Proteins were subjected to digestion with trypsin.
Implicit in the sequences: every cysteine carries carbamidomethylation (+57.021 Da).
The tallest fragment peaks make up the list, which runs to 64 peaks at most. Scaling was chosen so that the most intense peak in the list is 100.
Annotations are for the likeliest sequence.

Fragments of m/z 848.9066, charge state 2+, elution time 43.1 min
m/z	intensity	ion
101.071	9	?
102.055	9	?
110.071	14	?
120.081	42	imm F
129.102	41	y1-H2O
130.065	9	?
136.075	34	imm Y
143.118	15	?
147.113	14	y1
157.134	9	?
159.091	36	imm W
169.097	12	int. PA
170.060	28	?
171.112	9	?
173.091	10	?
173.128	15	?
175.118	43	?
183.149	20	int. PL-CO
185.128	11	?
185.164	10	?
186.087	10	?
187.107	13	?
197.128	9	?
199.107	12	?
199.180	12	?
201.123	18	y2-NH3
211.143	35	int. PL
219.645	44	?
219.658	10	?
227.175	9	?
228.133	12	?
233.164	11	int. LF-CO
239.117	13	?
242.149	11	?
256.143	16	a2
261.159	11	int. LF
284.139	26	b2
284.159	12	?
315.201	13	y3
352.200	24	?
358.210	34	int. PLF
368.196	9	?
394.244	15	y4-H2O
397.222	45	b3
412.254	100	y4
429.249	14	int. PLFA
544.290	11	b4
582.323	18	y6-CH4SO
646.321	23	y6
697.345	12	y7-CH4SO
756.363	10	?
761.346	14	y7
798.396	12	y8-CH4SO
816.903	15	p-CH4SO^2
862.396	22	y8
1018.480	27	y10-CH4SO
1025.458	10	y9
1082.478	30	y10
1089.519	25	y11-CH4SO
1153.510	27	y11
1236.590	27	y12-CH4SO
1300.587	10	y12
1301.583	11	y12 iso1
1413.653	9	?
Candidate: WPLFAGYTN[Deamidated]SM[Oxidation]PPAK - confident
Chemical formula: C80H113N17O22S; Error: +1.2 ppm; Matched intensity: 67%; Cleavages seen: 11 of 14; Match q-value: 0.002; Order not shown by the fragments: W1-P2, S10-M11, P13-A14